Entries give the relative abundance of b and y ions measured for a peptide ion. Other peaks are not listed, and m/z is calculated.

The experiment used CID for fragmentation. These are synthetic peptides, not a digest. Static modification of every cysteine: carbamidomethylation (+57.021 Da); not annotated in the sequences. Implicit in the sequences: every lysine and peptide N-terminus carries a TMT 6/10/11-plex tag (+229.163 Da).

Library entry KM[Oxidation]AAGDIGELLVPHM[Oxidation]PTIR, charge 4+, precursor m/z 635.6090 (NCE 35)
pic 730.913 intensité 100 b10++
pic 787.455 intensité 79 b11++
pic 674.371 intensité 77 b9++
pic 867.451 intensité 56 y7
pic 836.989 intensité 44 b12++
pic 434.229 intensité 28 y7++
pic 867.964 intensité 27 y16++
pic 803.935 intensité 17 y14++
pic 524.797 intensité 13 b6++
pic 486.303 intensité 9 y4
pic 385.703 intensité 8 y6++
pic 805.501 intensité 7 b3
pic 581.339 intensité 6 b7++
pic 609.849 intensité 6 b8++
pic 596.847 intensité 4 y10++
pic 685.378 intensité 4 b15+++
pic 770.398 intensité 4 y6
pic 966.519 intensité 4 y8
pic 483.763 intensité 3 y8++
pic 578.978 intensité 2 y16+++
pic 717.728 intensité 2 b16+++
pic 403.254 intensité 1 b3++
pic 540.305 intensité 1 y9++
pic 587.428 intensité 1 b1
pic 661.368 intensité 1 y11++
pic 746.421 intensité 1 y13++

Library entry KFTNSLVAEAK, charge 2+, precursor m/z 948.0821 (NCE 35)
pic 1448.851 intensité 100 b9
pic 447.313 intensité 69 y2
pic 1308.736 intensité 64 y10
pic 1248.772 intensité 63 b7
pic 647.393 intensité 58 y4
pic 587.428 intensité 47 b1
pic 1319.809 intensité 41 b8
pic 1519.888 intensité 39 b10
pic 1149.703 intensité 35 b6
pic 376.276 intensité 34 y1
pic 576.355 intensité 30 y3
pic 746.461 intensité 29 y5
pic 1161.668 intensité 25 y9
pic 724.929 intensité 23 b9++
pic 734.497 intensité 23 b2
pic 859.545 intensité 18 y6
pic 1060.620 intensité 18 y8
pic 1036.619 intensité 16 b5
pic 660.408 intensité 15 b8++
pic 624.889 intensité 14 b7++
pic 835.544 intensité 14 b3
pic 575.355 intensité 13 b6++
pic 760.448 intensité 13 b10++
pic 518.813 intensité 3 b5++
pic 430.276 intensité 2 y6++
pic 949.587 intensité 2 b4
pic 473.792 intensité 1 y7++

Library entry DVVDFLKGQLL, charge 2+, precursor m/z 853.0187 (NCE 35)
pic 787.524 intensité 100 y5
pic 730.929 intensité 95 b9++
pic 658.361 intensité 43 b4
pic 638.389 intensité 40 b7++
pic 1047.676 intensité 39 y7
pic 345.197 intensité 21 b1
pic 543.334 intensité 14 b3
pic 805.429 intensité 14 b5
pic 666.900 intensité 12 b8++
pic 1360.840 intensité 12 y10
pic 918.513 intensité 11 b6
pic 1162.703 intensité 10 y8
pic 1261.772 intensité 9 y9
pic 444.266 intensité 8 b2
pic 900.608 intensité 6 y6
pic 631.390 intensité 3 y9++
pic 524.342 intensité 2 y7++
pic 1275.771 intensité 2 b7
pic 1332.793 intensité 2 b8
pic 1460.851 intensité 2 b9
pic 373.245 intensité 1 y3
pic 581.855 intensité 1 y8++

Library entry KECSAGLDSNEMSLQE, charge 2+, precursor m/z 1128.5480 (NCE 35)
pic 1055.021 intensité 100 b15++
pic 1319.703 intensité 89 b8
pic 934.450 intensité 78 b13++
pic 890.934 intensité 77 b12++
pic 660.355 intensité 75 b8++
pic 990.992 intensité 75 b14++
pic 825.414 intensité 60 b11++
pic 760.893 intensité 27 b10++
pic 1034.570 intensité 19 b5
pic 1204.676 intensité 18 b7
pic 716.471 intensité 13 b2
pic 963.533 intensité 11 b4
pic 1091.592 intensité 11 b6
pic 1520.778 intensité 11 b10
pic 1649.821 intensité 11 b11
pic 587.428 intensité 9 b1
pic 876.501 intensité 8 b3
pic 937.393 intensité 8 y8
pic 1780.861 intensité 8 b12
pic 1406.735 intensité 7 b9
pic 703.871 intensité 6 b9++
pic 1980.977 intensité 6 b14
pic 1052.420 intensité 5 y9
pic 736.318 intensité 3 y6
pic 1165.504 intensité 3 y10
pic 1222.526 intensité 3 y11
pic 1540.625 intensité 3 y14
pic 1867.893 intensité 3 b13
pic 607.276 intensité 2 y5
pic 1669.668 intensité 2 y15
pic 389.203 intensité 1 y3
pic 476.235 intensité 1 y4
pic 850.361 intensité 1 y7
pic 1293.563 intensité 1 y12
pic 1380.595 intensité 1 y13

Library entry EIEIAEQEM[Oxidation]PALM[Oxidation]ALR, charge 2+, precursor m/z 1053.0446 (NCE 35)
pic 601.339 intensité 100 b3
pic 714.424 intensité 100 b4
pic 787.449 intensité 100 y7
pic 914.503 intensité 100 b6
pic 1171.604 intensité 100 b8
pic 785.461 intensité 67 b5
pic 1318.640 intensité 67 b9
pic 359.213 intensité 33 b1
pic 472.297 intensité 33 b2
pic 934.485 intensité 33 y8
pic 1191.586 intensité 33 y10
pic 1391.666 intensité 33 y12

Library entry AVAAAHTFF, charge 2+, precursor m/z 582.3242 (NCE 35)
pic 426.250 intensité 100 b7++
pic 499.785 intensité 42 b8++
pic 375.727 intensité 36 b6++
pic 613.387 intensité 29 b5
pic 750.446 intensité 14 b6
pic 551.261 intensité 8 y4
pic 542.350 intensité 7 b4
pic 313.155 intensité 2 y2
pic 400.276 intensité 2 b2
pic 414.202 intensité 2 y3
pic 471.313 intensité 2 b3
pic 851.494 intensité 2 b7
pic 301.207 intensité 1 b1
pic 622.298 intensité 1 y5

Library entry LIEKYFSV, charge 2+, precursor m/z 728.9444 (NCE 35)
pic 626.889 intensité 100 b6++
pic 670.405 intensité 73 b7++
pic 553.355 intensité 65 b5++
pic 1114.635 intensité 43 y7
pic 471.823 intensité 33 b4++
pic 1001.551 intensité 31 y6
pic 872.508 intensité 30 y5
pic 585.381 intensité 26 b3
pic 343.254 intensité 25 b1
pic 456.338 intensité 15 b2
pic 557.821 intensité 3 y7++
pic 942.639 intensité 3 b4
pic 1105.702 intensité 2 b5
pic 1252.771 intensité 1 b6

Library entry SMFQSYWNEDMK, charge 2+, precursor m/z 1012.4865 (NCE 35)
pic 507.316 intensité 100 y2
pic 1517.657 intensité 76 b10
pic 1051.508 intensité 41 y6
pic 723.370 intensité 40 b4
pic 1301.603 intensité 37 y8
pic 865.429 intensité 34 y5
pic 973.465 intensité 34 b6
pic 1214.571 intensité 26 y7
pic 810.402 intensité 25 b5
pic 595.311 intensité 21 b3
pic 1159.544 intensité 21 b7
pic 622.343 intensité 18 y3
pic 376.276 intensité 16 y1
pic 448.243 intensité 16 b2
pic 1576.730 intensité 16 y10
pic 1273.587 intensité 15 b8
pic 751.386 intensité 13 y4
pic 1402.630 intensité 13 b9
pic 1429.662 intensité 11 y9
pic 1648.697 intensité 10 b11
pic 317.202 intensité 8 b1
pic 1707.771 intensité 7 y11
pic 854.389 intensité 1 y11++

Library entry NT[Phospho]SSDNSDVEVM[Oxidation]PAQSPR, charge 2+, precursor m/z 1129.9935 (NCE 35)
pic 655.352 intensité 100 y6
pic 814.318 intensité 80 b5
pic 1734.760 intensité 68 y16
pic 1030.499 intensité 63 y9
pic 1445.669 intensité 62 y13
pic 802.388 intensité 52 y7
pic 901.456 intensité 45 y8
pic 525.227 intensité 30 b2
pic 928.361 intensité 29 b6
pic 1331.626 intensité 29 y12
pic 1457.599 intensité 27 b11
pic 1604.635 intensité 25 b12
pic 487.262 intensité 23 y4
pic 867.884 intensité 17 y16++
pic 1015.393 intensité 16 b7
pic 1358.531 intensité 15 b10
pic 1900.783 intensité 13 b15
pic 780.852 intensité 12 y14++
pic 1647.728 intensité 12 y15
pic 958.391 intensité 11 y17++
pic 699.291 intensité 10 b4
pic 1229.488 intensité 10 b9
pic 558.299 intensité 9 y5
pic 1244.594 intensité 8 y11
pic 1772.725 intensité 8 b14
pic 1915.774 intensité 8 y17
pic 359.204 intensité 6 y3
pic 1560.696 intensité 6 y14
pic 723.338 intensité 4 y13++
pic 1130.420 intensité 4 b8
pic 1701.688 intensité 4 b13
pic 612.259 intensité 3 b3
pic 344.213 intensité 1 b1
pic 1987.815 intensité 1 b16